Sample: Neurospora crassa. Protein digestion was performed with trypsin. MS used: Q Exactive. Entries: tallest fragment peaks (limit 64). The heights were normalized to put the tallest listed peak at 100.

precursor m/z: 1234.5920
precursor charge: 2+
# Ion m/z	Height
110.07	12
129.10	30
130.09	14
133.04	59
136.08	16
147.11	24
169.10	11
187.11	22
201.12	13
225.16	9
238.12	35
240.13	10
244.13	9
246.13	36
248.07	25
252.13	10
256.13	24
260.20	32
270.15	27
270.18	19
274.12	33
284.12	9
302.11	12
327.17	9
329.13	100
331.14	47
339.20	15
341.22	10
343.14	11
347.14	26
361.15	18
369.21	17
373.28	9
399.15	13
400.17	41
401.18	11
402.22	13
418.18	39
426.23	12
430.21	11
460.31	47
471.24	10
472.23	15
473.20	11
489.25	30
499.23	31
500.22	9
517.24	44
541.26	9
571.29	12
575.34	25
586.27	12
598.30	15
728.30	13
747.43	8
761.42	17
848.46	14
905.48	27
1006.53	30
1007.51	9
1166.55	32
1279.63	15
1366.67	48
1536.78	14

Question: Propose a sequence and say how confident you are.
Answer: VSC[+57.0215]LGVSNDGISLC[+57.0215]TGSWDSLLK
Posterior probability: 0.99

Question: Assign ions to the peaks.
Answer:
* 147.11 = y1
* 260.20 = y2
* 373.28 = y3
* 460.31 = y4
* 575.34 = y5
* 761.42 = y6
* 848.46 = y7
* 905.48 = y8
* 1006.53 = y9
* 1166.55 = y10
* 1279.63 = y11
* 1366.67 = y12
* 1536.78 = y14
* 187.11 = b2
* 347.14 = b3
* 517.24 = b5
* 129.10 = y1-18
* 130.09 = y1-17
* 169.10 = b2-18
* 329.13 = b3-18
* 499.23 = b5-18
* 598.30 = b6-18
* 489.25 = a5
* 201.12 = IS internal
* 244.13 = GVS internal
* 246.13 = C[+57.0215]L-28 internal
* 248.07 = SC[+57.0215] internal
* 274.12 = C[+57.0215]L internal
* 302.11 = WD internal
* 331.14 = C[+57.0215]LG internal
* 343.14 = SC[+57.0215]L-18 internal
* 361.15 = SC[+57.0215]L internal
* 418.18 = SC[+57.0215]LG internal
* 430.21 = C[+57.0215]LGV internal
* 133.04 = immonium C(cam)